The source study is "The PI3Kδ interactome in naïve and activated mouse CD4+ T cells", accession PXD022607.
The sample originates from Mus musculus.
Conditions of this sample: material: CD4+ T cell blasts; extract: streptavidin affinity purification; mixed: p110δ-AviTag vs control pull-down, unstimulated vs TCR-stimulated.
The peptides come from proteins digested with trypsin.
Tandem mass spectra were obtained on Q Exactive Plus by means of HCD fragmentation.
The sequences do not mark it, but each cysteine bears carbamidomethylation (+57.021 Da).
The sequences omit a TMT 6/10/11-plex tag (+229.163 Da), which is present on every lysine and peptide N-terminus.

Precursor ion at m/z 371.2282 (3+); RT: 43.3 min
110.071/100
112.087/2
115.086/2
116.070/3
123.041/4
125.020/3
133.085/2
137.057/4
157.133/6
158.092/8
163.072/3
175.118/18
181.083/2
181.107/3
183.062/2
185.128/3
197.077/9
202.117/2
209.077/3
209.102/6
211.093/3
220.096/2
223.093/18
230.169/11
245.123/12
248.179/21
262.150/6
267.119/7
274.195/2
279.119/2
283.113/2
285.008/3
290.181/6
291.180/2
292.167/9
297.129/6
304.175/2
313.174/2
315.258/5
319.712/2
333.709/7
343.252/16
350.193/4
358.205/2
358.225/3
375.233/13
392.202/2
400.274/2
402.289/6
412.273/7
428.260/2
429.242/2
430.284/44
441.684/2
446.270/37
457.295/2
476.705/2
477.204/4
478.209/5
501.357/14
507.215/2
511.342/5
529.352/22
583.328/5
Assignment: LSVHALSR (confident)
Mods: only the fixed ones
Calculated mass: 1110.6712 Da
Error: -7.6 ppm
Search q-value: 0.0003
From protein: DnaJ heat shock protein family (Hsp40) member C13 (Dnajc13, D4AFX7)
Observed mass: 1110.663 Da
Ions assigned: 110.071 (H immonium), 430.284 (b2), 446.270 (y4), 529.352 (b3), 175.118 (y1), 343.252 (b1), 501.357 (a3), 375.233 (y3), 245.123 (y2-NH3), 230.169 (intact tag), 292.167 (y5²⁺), 158.092 (y1-NH3), 333.709 (b4²⁺), 412.273 (b2-H2O), 402.289 (a2), 262.150 (y2), 209.102 (HA internal), 157.133 (AL-CO internal), 583.328 (y5), 511.342 (b3-H2O), 315.258 (a1), 181.107 (HA-CO internal), 185.128 (AL internal), 112.087 (R-NH3 immonium), 428.260 (y4-H2O), 358.205 (y3-NH3), 429.242 (y4-NH3)